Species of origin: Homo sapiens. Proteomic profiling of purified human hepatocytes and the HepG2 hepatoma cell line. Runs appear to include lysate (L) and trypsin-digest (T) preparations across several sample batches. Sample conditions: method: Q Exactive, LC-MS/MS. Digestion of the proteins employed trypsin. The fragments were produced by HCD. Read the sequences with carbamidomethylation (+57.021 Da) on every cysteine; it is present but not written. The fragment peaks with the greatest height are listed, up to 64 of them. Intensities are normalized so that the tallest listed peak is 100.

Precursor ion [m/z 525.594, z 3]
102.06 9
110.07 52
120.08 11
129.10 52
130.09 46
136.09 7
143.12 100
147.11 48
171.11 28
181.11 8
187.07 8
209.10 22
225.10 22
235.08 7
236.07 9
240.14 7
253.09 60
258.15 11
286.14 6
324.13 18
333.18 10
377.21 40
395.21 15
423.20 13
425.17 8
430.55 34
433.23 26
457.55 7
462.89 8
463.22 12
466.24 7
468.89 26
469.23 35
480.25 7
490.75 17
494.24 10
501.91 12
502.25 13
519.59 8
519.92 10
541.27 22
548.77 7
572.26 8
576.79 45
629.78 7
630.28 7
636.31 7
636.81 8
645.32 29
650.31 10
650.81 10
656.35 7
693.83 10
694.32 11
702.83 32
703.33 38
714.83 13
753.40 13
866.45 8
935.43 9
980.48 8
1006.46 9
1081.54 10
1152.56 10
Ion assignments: 147.11 (y1); 333.18 (y3); 480.25 (y4); 433.23 (y7++); 980.48 (y8); 490.75 (y8++); 1081.54 (y9); 541.27 (y9++); 1152.56 (y10); 576.79 (y10++); 645.32 (y11++); 430.55 (y11+++); 702.83 (y12++); 468.89 (y12+++); 501.91 (y13+++); 171.11 (b2); 286.14 (b3); 423.20 (b4); 494.24 (b5); 650.31 (b12++); 714.83 (b13++); 129.10 (y1-H2O); 130.09 (y1-NH3); 463.22 (y4-NH3); 636.31 (y11-H2O++); 693.83 (y12-H2O++); 694.32 (y12-NH3++); 143.12 (a2); 258.15 (a3); 395.21 (a4); 466.24 (a5); 519.59 (precursor-H2O+++); 181.11 (int. HA-CO); 187.07 (int. GE); 209.10 (int. HA); 225.10 (int. DH-CO); 253.09 (int. DH); 324.13 (int. DHA); 102.06 (E immonium); 110.07 (H immonium); 120.08 (F immonium); 469.23 (y12+++ iso1); 502.25 (y13+++ iso1); 519.92 (precursor-H2O+++ iso1); 636.81 (y11-H2O++ iso1); 650.81 (b12++ iso1); 703.33 (y12++ iso1)
First choice: AVDHATN[Deamidated]RTQFGEK (strong) or AVDHATNRTQ[Deamidated]FGEK (very weak)
The site of the modification is ambiguous.
Formula: C66H103N21O24 | Calculated mass: 1573.7485 Da | Intensity explained: 86% | Bonds covered: 11 of 13 | Protein's organism: Homo sapiens | Neutral mass: 1573.760 Da | Order taken from the database: R8-Q10